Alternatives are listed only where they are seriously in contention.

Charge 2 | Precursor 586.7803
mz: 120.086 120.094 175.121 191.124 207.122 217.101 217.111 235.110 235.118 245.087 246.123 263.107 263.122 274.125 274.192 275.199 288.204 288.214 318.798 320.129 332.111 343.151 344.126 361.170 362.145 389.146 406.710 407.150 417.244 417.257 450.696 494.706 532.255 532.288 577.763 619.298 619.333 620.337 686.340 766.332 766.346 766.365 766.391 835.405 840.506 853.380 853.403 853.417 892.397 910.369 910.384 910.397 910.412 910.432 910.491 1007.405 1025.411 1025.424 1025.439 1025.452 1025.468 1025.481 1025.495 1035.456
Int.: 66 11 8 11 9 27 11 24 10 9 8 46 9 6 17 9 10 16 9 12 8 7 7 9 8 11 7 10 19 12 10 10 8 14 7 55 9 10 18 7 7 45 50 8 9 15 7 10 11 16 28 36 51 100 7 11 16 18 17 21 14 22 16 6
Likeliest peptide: FDGSFSDELR
Confidence: secure, 99%
Molecular formula: C51H73N13O19
Calculated monoisotopic mass: 1171.5146 Da
Mass error: +26.8 ppm
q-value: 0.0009
Measured neutral mass: 1171.546 Da
Peak annotations: {"y1": 175.121, "a2": 235.110, "b2-H2O": 245.087, "b2": 263.107, "y2": 288.204, "b3": 320.129, "int(SDE)": 332.111, "b4-H2O": 389.146, "b4": 407.150, "y3": 417.244, "y4": 532.288, "p-H2O++": 577.763, "y5": 619.298, "y6": 766.365, "y7-H2O": 835.405, "y7": 853.403, "y8-H2O": 892.397, "y8": 910.432, "y9-H2O": 1007.405, "y9": 1025.452}

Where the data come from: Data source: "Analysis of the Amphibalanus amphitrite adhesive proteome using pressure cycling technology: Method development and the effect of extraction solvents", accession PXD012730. The biological material was derived from Amphibalanus amphitrite. The study develops a pressure cycling technology workflow for extracting and digesting proteins from acorn barnacle adhesive (gummy glue) for proteomics. It compares several extraction solvents under pressure (100% or 30% hexafluoroisopropanol, 8 M urea, 60% methanol and combinations), each in triplicate. Gummy glue peeled from barnacle baseplates; pressure-cycling extraction with various solvents, reduction/alkylation, pressure-assisted LysC then trypsin digestion, SPE desalting; C18 reversed-phase nanoLC-MS/MS on TripleTOF 5600+ with 140 min gradient. Sample conditions: material: adhesive (gummy glue). The protein sample was treated with trypsin for digestion. Data were collected on TripleTOF 5600.